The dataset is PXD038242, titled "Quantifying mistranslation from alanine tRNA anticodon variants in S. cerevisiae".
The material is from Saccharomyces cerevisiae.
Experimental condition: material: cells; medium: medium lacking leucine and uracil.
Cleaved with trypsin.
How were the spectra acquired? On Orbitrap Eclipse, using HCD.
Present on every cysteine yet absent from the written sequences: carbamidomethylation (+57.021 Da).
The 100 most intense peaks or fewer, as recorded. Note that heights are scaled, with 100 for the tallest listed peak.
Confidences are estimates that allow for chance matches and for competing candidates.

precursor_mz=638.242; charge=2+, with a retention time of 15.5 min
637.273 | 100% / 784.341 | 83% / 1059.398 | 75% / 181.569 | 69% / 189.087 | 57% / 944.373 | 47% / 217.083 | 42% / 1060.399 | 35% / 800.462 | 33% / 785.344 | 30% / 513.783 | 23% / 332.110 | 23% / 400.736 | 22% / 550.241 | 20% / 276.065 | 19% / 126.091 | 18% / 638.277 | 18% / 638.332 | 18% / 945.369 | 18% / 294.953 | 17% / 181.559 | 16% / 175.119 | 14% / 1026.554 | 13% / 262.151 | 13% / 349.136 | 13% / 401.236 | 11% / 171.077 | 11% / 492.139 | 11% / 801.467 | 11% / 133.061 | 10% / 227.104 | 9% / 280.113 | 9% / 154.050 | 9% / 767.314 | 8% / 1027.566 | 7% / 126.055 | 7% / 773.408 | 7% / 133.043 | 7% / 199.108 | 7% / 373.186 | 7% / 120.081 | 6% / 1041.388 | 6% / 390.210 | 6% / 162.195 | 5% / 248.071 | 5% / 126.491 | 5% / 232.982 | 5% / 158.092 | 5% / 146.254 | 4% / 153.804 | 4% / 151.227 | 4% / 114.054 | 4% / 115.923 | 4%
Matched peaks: 175.119 = y1 | 262.151 = y2 | 390.210 = y3 | 550.241 = y4 | 784.341 = y6 | 944.373 = y7 | 1059.398 = y8 | 217.083 = b2 | 332.110 = b3 | 492.139 = b4 | 158.092 = y1-NH3 | 373.186 = y3-NH3 | 767.314 = y6-NH3 | 1041.388 = y8-H2O | 189.087 = a2 | 248.071 = internal SC | 276.065 = internal DC | 120.081 = F immonium | 133.043 = C(cam) immonium | 785.344 = y6+i | 945.369 = y7+i | 1060.399 = y8+i
Leading candidate: SEDCFSCQSR
Conf.: secure
PTMs: only the fixed ones | Theoretical neutral mass: 1274.4656 Da | Explained intensity: 52% | Bond coverage: 7 of 9 | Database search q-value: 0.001 | Protein match: General transcription and DNA repair factor IIH subunit SSL1 (SSL1, Q04673) | Protein positions: 400-409 | Taxon: Saccharomyces cerevisiae | Precursor neutral mass: 1274.469 Da | Order not fixed by the main ion series: S1-E2, F5-S6